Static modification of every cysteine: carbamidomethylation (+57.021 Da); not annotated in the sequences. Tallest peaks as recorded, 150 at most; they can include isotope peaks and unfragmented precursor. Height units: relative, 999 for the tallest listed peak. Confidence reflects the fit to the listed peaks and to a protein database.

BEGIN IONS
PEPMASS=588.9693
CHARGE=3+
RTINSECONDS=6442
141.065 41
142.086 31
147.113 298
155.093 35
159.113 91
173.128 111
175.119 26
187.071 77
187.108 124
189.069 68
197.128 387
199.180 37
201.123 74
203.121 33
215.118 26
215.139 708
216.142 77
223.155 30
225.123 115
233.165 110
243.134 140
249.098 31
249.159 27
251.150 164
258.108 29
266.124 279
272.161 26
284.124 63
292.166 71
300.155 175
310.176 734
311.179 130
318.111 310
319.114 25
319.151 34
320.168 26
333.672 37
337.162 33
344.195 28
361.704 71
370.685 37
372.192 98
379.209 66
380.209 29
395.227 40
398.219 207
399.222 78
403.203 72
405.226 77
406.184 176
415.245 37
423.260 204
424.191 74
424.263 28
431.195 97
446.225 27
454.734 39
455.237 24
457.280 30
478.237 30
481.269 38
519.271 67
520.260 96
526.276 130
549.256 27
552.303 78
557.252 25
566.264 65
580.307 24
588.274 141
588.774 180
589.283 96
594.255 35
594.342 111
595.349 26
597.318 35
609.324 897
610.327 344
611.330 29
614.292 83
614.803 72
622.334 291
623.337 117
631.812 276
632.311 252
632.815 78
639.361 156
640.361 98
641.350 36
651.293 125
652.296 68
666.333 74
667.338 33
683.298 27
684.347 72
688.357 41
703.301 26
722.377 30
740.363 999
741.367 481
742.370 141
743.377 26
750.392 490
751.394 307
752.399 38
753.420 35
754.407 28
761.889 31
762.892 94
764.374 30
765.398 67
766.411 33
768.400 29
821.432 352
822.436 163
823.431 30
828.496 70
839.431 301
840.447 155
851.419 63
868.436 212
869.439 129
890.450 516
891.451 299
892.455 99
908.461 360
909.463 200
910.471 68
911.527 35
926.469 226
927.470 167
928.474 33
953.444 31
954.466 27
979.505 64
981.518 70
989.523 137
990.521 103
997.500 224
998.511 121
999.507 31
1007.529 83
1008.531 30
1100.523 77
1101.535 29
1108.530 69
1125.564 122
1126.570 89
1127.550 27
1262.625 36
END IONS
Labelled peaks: y1 +K (147.11) | y2 +Y (310.18) | y3 +I (423.26) | y4 +E (552.30) | y5 +G (609.32) | y6 +M (740.36) | y6^2+ (370.69) | y9 +ASV (997.50) | y10 +Q (1125.56) | y11 +H (1262.63) | y11^2+ (631.81) | y12^2+ +I (688.36) | y13^2+ +F (761.89) | b2 +EL (243.13) | b6 (768.40) | b7 +A (839.43) | b8 +S (926.47) | y2-H2O (292.17) | y10-NH3 (1108.53) | b2-H2O (225.12) | b3-H2O (372.19) | b5-H2O (622.33) | b6-H2O (750.39) | b7-H2O (821.43) | b8-H2O (908.46) | b8-H2O^2+ (454.73) | b9-H2O (1007.53) | a2 (215.14) | internal-SV-CO (159.11) | internal-GE (187.07) | internal-SV (187.11) | internal-MG (189.07) | internal-IH-CO (223.16) | internal-IH (251.15) | internal-HQ (266.12) | internal-GEI (300.16) | internal-MGE (318.11) | internal-HQA (337.16) | internal-IHQ (379.21) | internal-FIH (398.22) | internal-HQAS (424.19) | internal-MGEI (431.20) | internal-FIHQ (526.28) | a2 isotope (216.14) | y2 isotope (311.18) | internal-MGE isotope (319.11) | internal-IHQ isotope (380.21) | internal-FIH isotope (399.22) | y3 isotope (424.26) | b8-H2O^2+ isotope (455.24) | y5 isotope (610.33) | y5 2nd isotope (611.33) | b5-H2O isotope (623.34) | y11^2+ isotope (632.31) | y11^2+ 2nd isotope (632.82) | y6 isotope (741.37) | y6 2nd isotope (742.37) | y6 3rd isotope (743.38) | b6-H2O isotope (751.39) | b6-H2O 2nd isotope (752.40) | b7-H2O isotope (822.44) | b8-H2O isotope (909.46) | b8-H2O 2nd isotope (910.47) | b8 isotope (927.47) | b8 2nd isotope (928.47) | y9 isotope (998.51) | y9 2nd isotope (999.51) | b9-H2O isotope (1008.53) | y10 isotope (1126.57)
Best candidate: ELFIHQASVMGEIYK
Estimated confidence: 0.99
Theoretical neutral mass: 1763.8916 Da; Error: -3.2 ppm; Matched intensity: 67%; Bonds covered: 13 of 14; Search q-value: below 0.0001; From protein: Ribonuclease PH (rph, Q6MJR9); Residues: 225-239; Organism: Bdellovibrio bacteriovorus
Apparently also in the isolation window: TSEHIDTQSIMDMVR/3 at m/z 588.28, with y1 (175.12) | y3 (405.23) | y5 (651.29) | b6 (683.30) | y6 (764.37)

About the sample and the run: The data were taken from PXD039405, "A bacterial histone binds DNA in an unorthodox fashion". Digestion protease: trypsin. Precursors were fragmented using HCD.